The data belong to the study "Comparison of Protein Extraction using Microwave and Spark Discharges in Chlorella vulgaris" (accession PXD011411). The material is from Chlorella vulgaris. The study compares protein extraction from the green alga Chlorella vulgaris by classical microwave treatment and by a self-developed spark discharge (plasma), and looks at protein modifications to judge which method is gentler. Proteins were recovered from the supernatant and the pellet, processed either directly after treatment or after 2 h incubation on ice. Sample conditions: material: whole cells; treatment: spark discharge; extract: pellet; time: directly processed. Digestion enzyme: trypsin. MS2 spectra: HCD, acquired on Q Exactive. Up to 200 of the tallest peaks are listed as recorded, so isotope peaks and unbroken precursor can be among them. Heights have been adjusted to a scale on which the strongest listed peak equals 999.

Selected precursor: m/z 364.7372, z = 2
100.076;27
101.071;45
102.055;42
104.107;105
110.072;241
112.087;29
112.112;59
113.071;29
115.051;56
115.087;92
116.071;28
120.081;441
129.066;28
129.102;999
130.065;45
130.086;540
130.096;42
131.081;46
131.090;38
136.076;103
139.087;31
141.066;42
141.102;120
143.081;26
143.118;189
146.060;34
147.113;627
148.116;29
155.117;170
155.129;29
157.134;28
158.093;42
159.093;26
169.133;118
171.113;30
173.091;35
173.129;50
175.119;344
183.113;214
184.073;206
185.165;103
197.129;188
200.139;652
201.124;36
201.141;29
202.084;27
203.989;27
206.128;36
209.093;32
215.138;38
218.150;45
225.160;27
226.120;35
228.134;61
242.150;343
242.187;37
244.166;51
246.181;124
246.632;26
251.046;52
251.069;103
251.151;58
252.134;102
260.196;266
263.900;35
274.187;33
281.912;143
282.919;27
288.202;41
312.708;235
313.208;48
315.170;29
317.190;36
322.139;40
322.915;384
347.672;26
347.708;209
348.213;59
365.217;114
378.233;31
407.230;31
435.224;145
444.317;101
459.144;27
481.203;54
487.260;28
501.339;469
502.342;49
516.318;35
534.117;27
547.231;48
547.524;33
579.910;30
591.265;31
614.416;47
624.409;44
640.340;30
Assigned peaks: 129.102 (y1-H2O) | 200.139 (a2) | 147.113 (y1) | 130.086 (y1-NH3) | 501.339 (y5) | 242.150 (LGA internal) | 260.196 (y2) | 444.317 (y4) | 228.134 (b2) | 502.342 (y5 isotope) | 614.416 (y6) | 131.090 (y1-NH3 isotope) | 242.187 (y2-H2O) | 148.116 (y1 isotope) | 201.141 (a2 isotope)
Interpretation: NLGALLK [95%]
Modified residues: none; Theoretical neutral mass: 727.4592 Da; Error: +0.9 ppm; Explained intensity: 40%; Cleavages seen: 5 of 6; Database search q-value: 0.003; Protein: Large ribosomal subunit protein uL4 C-terminal domain-containing protein (D9Q98_010585, A0A9D4TQP9); Species: Chlorella vulgaris; Precursor neutral mass: 727.460 Da